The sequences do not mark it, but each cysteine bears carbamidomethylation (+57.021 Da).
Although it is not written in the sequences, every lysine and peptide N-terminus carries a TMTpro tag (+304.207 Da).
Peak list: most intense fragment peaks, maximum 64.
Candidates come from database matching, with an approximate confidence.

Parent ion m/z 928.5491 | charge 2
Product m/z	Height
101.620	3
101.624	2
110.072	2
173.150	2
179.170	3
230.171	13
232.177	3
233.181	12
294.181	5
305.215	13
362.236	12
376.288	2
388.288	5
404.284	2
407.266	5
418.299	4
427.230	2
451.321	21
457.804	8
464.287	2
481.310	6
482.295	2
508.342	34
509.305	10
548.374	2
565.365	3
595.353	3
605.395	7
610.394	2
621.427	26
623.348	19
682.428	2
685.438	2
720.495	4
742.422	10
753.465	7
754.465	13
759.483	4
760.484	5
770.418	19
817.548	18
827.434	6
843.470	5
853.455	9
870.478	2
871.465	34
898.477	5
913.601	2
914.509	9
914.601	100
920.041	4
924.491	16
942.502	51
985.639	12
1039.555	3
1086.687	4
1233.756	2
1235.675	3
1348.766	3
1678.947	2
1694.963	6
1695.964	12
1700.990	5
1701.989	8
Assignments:
914.601: y6
942.502: b6
871.465: b5
508.342: y2
621.427: y3
451.321: y1
623.348: b3
770.418: b4
817.548: y5
924.491: b6-H2O
305.215: cleaved tag
362.236: b1
985.639: y7
742.422: a4
509.305: b2
914.509: a6
853.455: b5-H2O
457.804: y6++
481.310: a2
407.266: internal-PPVL
294.181: internal-PPV
843.470: a5
1086.687: y8
720.495: y4
920.041: precursor-NH3++
1039.555: b7
1348.766: b10
1235.675: b9
595.353: a3
1233.756: y9
464.287: internal-PPVLG
Proposed sequence: GFNFTAPPVLGK
Estimated probability: 99%
Molecular formula: C76[13C]14H140N16[15N]4O21
Bonds covered: 11 of 11
Neutral mass: 1855.084 Da
Peptide ends: one end was not made by the enzyme

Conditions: The sample was sourced from Homo sapiens. Sample details: material: cells; health: childhood B cell precursor acute lymphoblastic leukemia; extract: soluble protein after heat treatment; fraction: 56. Cleavage enzyme: trypsin. Instrument and fragmentation method: Q Exactive HF, HCD.